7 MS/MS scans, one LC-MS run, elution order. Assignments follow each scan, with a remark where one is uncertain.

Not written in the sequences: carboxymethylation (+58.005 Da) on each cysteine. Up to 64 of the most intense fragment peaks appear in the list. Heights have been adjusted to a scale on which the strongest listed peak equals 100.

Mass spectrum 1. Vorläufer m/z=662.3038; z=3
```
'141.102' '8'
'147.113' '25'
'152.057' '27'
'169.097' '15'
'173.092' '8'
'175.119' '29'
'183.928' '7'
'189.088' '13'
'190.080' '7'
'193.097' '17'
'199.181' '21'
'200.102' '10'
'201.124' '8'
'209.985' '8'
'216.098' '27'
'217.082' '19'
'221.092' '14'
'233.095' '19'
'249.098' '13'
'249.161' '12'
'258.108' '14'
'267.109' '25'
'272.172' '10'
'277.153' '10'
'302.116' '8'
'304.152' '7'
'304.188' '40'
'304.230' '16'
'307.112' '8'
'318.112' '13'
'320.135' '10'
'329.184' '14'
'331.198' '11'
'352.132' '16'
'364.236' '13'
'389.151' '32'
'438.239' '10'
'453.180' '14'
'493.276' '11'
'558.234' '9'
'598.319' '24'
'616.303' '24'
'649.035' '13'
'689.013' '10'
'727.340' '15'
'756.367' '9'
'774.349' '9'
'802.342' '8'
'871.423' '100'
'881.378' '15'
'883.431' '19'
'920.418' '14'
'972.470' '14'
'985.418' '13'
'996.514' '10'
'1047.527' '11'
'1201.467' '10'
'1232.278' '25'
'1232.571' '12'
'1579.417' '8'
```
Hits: {"IIHEAGYSEEECKQYK": "probable"}
Modifications: only the fixed ones
Molecular formula: C86H129N21O31S
Precursor mass error: +0.6 ppm
Explained intensity: 25%
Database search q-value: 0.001
What each peak is: 147.113: y1; 199.181: a2; 258.108: int(EAG); 364.236: b3; 438.239: y3; 493.276: b4; 727.340: y5; 774.349: b13²⁺; 802.342: y13-H2O²⁺; 871.423: b8; 985.418: y7

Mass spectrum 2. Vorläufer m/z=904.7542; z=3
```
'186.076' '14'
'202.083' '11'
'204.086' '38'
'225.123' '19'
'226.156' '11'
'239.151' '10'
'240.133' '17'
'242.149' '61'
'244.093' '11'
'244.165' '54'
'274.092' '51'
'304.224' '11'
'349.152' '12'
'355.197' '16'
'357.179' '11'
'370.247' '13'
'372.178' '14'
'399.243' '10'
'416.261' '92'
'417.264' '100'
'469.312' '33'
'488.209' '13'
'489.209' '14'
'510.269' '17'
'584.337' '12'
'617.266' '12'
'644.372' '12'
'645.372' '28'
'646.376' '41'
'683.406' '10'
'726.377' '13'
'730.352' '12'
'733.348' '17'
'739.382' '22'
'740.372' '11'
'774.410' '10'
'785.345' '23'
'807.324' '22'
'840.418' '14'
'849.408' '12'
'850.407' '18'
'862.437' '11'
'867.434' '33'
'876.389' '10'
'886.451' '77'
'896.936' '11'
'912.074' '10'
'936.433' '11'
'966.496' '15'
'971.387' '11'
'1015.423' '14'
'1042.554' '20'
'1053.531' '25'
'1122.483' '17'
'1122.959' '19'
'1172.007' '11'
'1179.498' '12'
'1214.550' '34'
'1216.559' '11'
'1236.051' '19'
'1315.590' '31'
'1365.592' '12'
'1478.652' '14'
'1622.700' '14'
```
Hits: {"IQKVDVYDEGSYTCSVQTQHEPK": "confident"}
Modifications: only the fixed ones
Molecular formula: C116H178N30O43S
Precursor mass error: +0.8 ppm
Explained intensity: 39%
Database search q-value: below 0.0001
What each peak is: 225.123: b2-NH3; 226.156: b4-H2O²⁺; 242.149: b2; 244.165: y2; 355.197: y3-H2O; 370.247: b3; 469.312: b4; 510.269: y4; 584.337: b5; 683.406: b6; 739.382: y6; 849.408: y7-H2O; 850.407: y7-NH3; 867.434: y7; 876.389: y15²⁺; 966.496: y8; 1015.423: y17²⁺; 1053.531: y9; 1122.483: y19²⁺; 1172.007: y20²⁺; 1214.550: y10; 1236.051: y21²⁺; 1315.590: y11; 1478.652: y12; 1622.700: y14

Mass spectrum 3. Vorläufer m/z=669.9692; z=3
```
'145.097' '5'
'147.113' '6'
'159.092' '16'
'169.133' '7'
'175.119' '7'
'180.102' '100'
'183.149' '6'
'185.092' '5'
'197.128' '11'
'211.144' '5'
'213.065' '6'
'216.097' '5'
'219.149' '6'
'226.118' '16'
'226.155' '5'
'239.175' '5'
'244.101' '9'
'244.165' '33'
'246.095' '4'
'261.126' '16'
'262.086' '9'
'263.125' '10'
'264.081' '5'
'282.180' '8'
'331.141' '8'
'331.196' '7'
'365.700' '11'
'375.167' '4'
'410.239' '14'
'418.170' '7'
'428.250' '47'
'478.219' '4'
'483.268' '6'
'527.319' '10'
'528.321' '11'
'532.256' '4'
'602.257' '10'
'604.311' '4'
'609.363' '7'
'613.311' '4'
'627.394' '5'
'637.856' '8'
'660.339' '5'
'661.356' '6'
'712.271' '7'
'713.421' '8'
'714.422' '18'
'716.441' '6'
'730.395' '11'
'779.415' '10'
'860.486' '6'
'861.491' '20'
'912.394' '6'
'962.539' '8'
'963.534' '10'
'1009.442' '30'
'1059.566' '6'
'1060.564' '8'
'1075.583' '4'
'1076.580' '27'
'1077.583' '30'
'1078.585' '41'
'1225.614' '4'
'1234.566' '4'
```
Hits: {"TAPSTGMQPQPSLCSSAMR": "probable"}
Modifications: only the fixed ones
Molecular formula: C80H134N24O30S3
Precursor mass error: -0.1 ppm
Explained intensity: 8%
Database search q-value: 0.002
Protein: calcium/calmodulin-dependent protein kinase (CAMK2G, A0A2R8M847)
What each peak is: 145.097: a2; 175.119: y1; 712.271: y6; 912.394: y8; 1009.442: y9; 1234.566: y11

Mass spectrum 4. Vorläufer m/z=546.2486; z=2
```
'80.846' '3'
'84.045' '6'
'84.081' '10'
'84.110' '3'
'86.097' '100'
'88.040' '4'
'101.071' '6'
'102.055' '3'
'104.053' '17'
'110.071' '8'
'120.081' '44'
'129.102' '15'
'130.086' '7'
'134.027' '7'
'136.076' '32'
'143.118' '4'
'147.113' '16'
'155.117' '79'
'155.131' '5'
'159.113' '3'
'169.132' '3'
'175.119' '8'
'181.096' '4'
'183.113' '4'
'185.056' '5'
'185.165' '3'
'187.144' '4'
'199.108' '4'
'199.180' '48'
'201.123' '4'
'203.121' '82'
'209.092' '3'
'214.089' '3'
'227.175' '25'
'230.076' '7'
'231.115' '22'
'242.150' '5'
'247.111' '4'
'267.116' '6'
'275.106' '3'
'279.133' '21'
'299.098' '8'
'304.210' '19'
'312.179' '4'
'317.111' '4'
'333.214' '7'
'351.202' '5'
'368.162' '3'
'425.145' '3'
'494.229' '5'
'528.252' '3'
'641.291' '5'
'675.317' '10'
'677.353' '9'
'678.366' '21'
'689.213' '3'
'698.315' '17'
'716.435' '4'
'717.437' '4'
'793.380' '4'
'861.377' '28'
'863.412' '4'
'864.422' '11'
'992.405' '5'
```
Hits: {"VMYGFCSVK": "confident"}
Modifications: only the fixed ones
Molecular formula: C49H74N10O14S2
Precursor mass error: -0.1 ppm
Explained intensity: 39%
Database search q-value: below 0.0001
What each peak is: 84.081: Imm-K-NH3; 104.053: Imm-M; 120.081: Imm-F; 129.102: y1-H2O; 130.086: y1-NH3; 136.076: Imm-Y; 147.113: y1; 203.121: a2; 231.115: b2; 333.214: y3; 368.162: int(YGF); 494.229: y4; 641.291: y5; 698.315: y6; 861.377: y7; 992.405: y8

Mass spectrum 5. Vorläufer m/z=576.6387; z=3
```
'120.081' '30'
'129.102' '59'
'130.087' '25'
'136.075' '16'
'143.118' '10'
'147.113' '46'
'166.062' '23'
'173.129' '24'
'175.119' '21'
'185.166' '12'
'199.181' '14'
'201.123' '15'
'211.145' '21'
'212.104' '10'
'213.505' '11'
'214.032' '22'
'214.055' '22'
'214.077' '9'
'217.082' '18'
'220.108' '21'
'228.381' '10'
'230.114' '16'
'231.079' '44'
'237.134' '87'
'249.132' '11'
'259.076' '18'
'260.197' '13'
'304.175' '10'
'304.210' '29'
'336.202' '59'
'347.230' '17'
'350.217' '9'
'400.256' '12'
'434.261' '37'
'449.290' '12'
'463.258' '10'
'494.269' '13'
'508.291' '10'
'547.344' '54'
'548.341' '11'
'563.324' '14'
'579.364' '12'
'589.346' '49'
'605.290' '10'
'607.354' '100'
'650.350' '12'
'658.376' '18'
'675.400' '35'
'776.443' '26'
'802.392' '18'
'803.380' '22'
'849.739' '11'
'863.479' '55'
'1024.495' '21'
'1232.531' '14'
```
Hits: {"VHVIGTPCSTQISSLK": "confident"}
Modifications: only the fixed ones
Molecular formula: C74H126N20O25S
Precursor mass error: +1.1 ppm
Explained intensity: 65%
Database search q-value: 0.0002
Protein: Oligodendrocyte-myelin glycoprotein (OMG, F6ZCG5)
What each peak is: 129.102: y1-H2O; 130.087: y1-NH3; 147.113: y1; 173.129: int(IS-CO); 201.123: int(IS); 212.104: int(TQ-H2O); 230.114: int(TQ); 231.079: int(PC-CO); 237.134: b2; 259.076: int(PC); 260.197: y2; 336.202: b3; 347.230: y3; 350.217: int(HVI); 434.261: y4; 449.290: b4; 547.344: y5; 579.364: a6; 589.346: b6-H2O; 607.354: b6; 658.376: y6-NH3; 675.400: y6; 776.443: y7; 863.479: y8; 1024.495: y9

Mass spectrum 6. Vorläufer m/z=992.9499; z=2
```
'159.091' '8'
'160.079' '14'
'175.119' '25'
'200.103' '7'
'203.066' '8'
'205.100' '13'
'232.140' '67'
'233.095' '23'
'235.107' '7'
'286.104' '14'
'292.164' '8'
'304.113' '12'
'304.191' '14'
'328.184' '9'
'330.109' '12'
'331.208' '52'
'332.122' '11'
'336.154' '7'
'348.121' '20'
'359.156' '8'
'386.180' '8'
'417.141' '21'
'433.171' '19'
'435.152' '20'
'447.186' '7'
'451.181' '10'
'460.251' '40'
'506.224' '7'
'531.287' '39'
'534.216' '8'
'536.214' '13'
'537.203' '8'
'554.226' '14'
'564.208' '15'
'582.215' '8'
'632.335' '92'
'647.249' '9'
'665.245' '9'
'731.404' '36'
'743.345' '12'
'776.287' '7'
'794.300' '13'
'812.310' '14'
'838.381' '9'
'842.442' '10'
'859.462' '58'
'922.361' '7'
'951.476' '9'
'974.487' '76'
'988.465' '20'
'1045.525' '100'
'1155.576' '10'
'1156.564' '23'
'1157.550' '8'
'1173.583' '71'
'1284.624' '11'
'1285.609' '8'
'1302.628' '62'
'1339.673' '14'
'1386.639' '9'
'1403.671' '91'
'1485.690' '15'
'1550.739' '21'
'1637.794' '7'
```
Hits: {"MTDSFTEQADQVTAEVGR": "confident"}
Modifications: none
Molecular formula: C81H129N23O33S
Precursor mass error: +0.4 ppm
Explained intensity: 81%
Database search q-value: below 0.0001
Protein: Dihydropteridine reductase (QDPR, F7HUM6)
What each peak is: 175.119: y1; 200.103: int(QA); 203.066: int(DS); 205.100: a2; 232.140: y2; 233.095: b2; 235.107: int(SF); 286.104: int(TDS-H2O); 304.113: int(TDS); 330.109: b3-H2O; 331.208: y3; 336.154: int(SFT); 348.121: b3; 359.156: int(TEQ); 417.141: b4-H2O; 435.152: b4; 451.181: int(TDSF); 460.251: y4; 506.224: int(FTEQ); 531.287: y5; 564.208: b5-H2O; 632.335: y6; 731.404: y7; 794.300: b7-H2O; 812.310: b7; 842.442: y8-NH3; 859.462: y8; 922.361: b8-H2O; 974.487: y9; 1045.525: y10; 1155.576: y11-H2O; 1156.564: y11-NH3; 1173.583: y11; 1284.624: y12-H2O; 1285.609: y12-NH3; 1302.628: y12; 1386.639: y13-NH3; 1403.671: y13; 1550.739: y14

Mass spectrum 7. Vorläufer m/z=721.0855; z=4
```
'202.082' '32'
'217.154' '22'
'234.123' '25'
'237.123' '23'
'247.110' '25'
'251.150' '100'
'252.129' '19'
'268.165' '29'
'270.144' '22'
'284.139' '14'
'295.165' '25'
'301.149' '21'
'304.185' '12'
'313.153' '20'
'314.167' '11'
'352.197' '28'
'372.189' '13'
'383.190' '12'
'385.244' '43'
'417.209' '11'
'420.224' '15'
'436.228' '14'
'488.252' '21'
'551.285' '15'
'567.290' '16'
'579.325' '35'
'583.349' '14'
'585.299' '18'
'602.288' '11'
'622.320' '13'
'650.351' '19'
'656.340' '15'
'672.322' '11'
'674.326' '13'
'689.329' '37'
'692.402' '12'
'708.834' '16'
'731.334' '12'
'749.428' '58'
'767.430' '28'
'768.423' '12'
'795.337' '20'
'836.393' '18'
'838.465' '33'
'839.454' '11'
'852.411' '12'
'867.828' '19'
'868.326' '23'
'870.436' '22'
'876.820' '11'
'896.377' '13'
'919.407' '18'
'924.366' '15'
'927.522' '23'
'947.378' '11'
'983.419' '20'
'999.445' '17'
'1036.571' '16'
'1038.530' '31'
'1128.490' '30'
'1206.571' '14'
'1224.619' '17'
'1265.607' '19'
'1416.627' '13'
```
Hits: {"CILTWHHQEPLPWAQSTGNQM[Oxidation]SSR": "possible"}
What each peak is: 247.110: a2; 674.326: y6-CH4SO; 708.834: b11²⁺; 795.337: y7; 896.377: y8; 983.419: y9

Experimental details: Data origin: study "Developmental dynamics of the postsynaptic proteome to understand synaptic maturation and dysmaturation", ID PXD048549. The study's record names Callithrix jacchus and Mus musculus. The study tracks how the protein composition of the postsynaptic density changes during brain development in mice (2 to 12 weeks) and common marmosets (0 to 24 months) using label-free proteomics of purified postsynaptic density fractions. This dataset holds a single marmoset brain run, so it supports no within-dataset comparison. Experimental condition: health: normal; time: adult; extract: postsynaptic density fraction. Protein cleavage by trypsin. The measurements used Q Exactive HF-X as the mass spectrometer and HCD for fragmentation.